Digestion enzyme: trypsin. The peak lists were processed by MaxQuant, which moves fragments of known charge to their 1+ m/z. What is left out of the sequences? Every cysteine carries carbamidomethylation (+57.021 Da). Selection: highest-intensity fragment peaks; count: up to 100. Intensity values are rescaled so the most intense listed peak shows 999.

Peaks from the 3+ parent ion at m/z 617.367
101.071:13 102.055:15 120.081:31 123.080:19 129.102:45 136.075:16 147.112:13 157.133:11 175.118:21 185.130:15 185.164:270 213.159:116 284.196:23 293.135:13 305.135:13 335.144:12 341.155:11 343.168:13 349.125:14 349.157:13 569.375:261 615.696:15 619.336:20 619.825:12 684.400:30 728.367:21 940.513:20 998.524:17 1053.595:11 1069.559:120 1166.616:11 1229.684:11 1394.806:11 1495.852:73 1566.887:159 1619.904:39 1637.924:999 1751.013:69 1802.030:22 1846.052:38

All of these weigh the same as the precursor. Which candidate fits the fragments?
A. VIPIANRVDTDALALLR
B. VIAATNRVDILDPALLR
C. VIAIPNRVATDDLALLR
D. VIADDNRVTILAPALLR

B, which is VIAATNRVDILDPALLR. How many b and y ions match? 4 for A, 12 for B, 6 for C and 7 for D.

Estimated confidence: 99%
Peaks accounted for:
175.118,y1
185.164,a2
213.159,b2
284.196,b3
569.375,y5
684.400,y6
940.513,b9
1053.595,b10
1394.806,y12
1495.852,y13
1566.887,y14
1619.904,y15-H2O
1637.924,y15
1751.013,y16